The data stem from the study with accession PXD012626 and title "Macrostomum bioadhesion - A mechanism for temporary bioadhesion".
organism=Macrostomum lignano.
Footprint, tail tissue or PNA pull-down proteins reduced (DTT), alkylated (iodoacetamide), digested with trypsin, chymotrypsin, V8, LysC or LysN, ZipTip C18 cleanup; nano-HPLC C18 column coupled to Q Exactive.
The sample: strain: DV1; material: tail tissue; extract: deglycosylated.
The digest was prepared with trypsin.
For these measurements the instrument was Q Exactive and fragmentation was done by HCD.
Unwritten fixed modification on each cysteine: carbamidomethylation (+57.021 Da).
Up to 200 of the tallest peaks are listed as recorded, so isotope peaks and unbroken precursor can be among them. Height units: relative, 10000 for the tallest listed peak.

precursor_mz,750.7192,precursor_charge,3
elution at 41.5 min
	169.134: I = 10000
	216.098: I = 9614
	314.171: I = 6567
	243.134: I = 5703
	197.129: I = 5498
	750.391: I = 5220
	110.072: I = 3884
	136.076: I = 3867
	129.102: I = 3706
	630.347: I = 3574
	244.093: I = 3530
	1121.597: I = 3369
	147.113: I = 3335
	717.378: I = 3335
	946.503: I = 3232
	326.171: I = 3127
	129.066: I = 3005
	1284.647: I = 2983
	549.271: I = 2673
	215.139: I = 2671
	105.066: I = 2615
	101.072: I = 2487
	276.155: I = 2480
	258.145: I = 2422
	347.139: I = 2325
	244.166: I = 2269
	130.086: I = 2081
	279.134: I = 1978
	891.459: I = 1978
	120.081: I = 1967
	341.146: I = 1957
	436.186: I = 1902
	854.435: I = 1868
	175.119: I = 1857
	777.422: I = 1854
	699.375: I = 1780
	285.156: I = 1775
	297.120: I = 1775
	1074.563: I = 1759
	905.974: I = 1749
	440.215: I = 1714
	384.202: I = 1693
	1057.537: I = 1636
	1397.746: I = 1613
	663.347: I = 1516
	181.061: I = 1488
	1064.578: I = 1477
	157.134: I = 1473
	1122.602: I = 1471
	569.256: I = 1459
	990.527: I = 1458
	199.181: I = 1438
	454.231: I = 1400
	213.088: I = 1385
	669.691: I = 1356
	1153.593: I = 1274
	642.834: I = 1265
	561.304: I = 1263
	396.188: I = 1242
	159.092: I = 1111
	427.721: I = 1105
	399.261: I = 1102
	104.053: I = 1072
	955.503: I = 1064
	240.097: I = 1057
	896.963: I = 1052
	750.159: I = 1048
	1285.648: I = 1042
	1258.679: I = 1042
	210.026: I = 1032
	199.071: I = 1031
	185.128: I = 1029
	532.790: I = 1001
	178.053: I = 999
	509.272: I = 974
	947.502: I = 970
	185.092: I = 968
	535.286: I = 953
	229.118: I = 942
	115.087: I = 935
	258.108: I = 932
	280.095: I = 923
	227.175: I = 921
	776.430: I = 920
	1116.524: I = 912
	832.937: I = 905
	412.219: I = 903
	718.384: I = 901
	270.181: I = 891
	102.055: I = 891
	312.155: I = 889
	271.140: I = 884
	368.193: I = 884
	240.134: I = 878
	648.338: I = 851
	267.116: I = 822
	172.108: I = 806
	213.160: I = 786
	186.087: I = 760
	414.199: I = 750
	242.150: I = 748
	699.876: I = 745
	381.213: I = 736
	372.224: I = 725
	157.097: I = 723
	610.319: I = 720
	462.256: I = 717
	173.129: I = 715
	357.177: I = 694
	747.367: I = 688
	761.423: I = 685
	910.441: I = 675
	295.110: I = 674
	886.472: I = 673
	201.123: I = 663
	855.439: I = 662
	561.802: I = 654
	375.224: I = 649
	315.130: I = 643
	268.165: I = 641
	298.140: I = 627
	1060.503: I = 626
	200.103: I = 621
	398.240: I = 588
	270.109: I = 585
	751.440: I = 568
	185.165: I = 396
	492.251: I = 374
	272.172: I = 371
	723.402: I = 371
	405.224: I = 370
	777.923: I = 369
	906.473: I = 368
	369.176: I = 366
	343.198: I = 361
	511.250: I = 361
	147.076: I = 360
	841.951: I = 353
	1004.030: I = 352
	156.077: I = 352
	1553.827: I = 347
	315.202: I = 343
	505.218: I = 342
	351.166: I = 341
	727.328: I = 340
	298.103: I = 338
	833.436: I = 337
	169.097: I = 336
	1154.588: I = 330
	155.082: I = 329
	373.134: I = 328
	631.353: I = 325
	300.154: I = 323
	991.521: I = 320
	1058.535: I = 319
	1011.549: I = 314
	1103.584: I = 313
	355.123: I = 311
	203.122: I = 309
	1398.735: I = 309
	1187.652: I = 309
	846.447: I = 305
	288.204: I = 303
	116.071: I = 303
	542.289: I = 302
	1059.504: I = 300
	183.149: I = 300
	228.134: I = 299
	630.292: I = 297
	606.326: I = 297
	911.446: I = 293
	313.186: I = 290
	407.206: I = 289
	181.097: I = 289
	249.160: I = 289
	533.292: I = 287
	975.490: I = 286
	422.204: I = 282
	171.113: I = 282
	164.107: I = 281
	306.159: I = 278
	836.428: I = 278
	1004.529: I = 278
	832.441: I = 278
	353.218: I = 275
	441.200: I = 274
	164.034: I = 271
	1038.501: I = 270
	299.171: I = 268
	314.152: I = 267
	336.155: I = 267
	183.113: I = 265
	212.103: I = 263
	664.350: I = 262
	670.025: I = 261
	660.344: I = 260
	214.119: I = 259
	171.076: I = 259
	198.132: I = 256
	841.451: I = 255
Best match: AGDPVEQGVLYGPLHSPASVEK [very high]
Chemical formula: C100H156N26O33 | Calculated monoisotopic mass: 2249.1328 Da | Mass error: +1.3 ppm | Stretches of unproven order: A1-G2, G8-V9, P13-L14, P17-A18
Peak annotations: {"169.134": "int(PV-CO)", "216.098": "a3", "197.129": "int(PV)", "110.072": "immonium H", "136.076": "immonium Y", "129.102": "y1-H2O", "630.347": "y6", "244.093": "b3", "1121.597": "y11", "147.113": "y1", "717.378": "y7", "946.503": "y18-H2O++", "326.171": "int(PVE)", "129.066": "b2", "101.072": "a2", "276.155": "y2", "258.145": "y2-H2O", "130.086": "y1-NH3", "341.146": "b4", "854.435": "y8", "777.422": "y15++", "699.375": "y13++", "285.156": "int(QGV)", "297.120": "int(EQG-H2O)", "905.974": "y17++", "440.215": "b5", "1397.746": "y13", "1064.578": "y10", "1122.602": "y11 13C", "569.256": "b6", "454.231": "int(PVEQ)", "213.088": "int(DP)", "669.691": "y19+++", "642.834": "y12++", "561.304": "y11++", "427.721": "y8++", "955.503": "y18++", "240.097": "int(EQ-H2O)", "896.963": "y17-H2O++", "532.790": "y10++", "185.092": "int(SP)", "229.118": "int(VE)", "258.108": "int(EQ)", "832.937": "y16-NH3++", "412.219": "a5", "718.384": "y7 13C", "270.181": "int(GVL)", "102.055": "immonium E", "312.155": "int(DPV)", "213.160": "int(VL)", "186.087": "int(QG)", "414.199": "int(VEQG)", "699.876": "y13++ 13C", "157.097": "int(GV)", "610.319": "int(PVEQGV)", "462.256": "y4", "357.177": "int(VEQ)", "201.123": "int(VE-CO)", "855.439": "y8 13C", "561.802": "y11++ 13C", "375.224": "y3", "315.130": "int(EQG)", "268.165": "int(GPL)", "398.240": "int(QGVL)", "270.109": "int(GDP)", "185.165": "int(VL-CO)", "405.224": "int(GPLH)", "777.923": "y15++ 13C", "906.473": "y17++ 13C", "369.176": "int(GDPV)", "511.250": "int(PVEQG)", "841.951": "y16++ 13C", "1004.030": "y19++", "1553.827": "y15", "833.436": "y16-NH3++ 13C", "169.097": "int(PA)", "155.082": "int(GP)", "631.353": "y6 13C", "1103.584": "y11-H2O", "533.292": "y10++ 13C", "422.204": "b5-H2O", "836.428": "y8-H2O", "1004.529": "y19++ 13C", "832.441": "y16-H2O++", "441.200": "int(DPVE)", "670.025": "y19+++ 13C", "198.132": "int(PV) 13C", "841.451": "y16++"}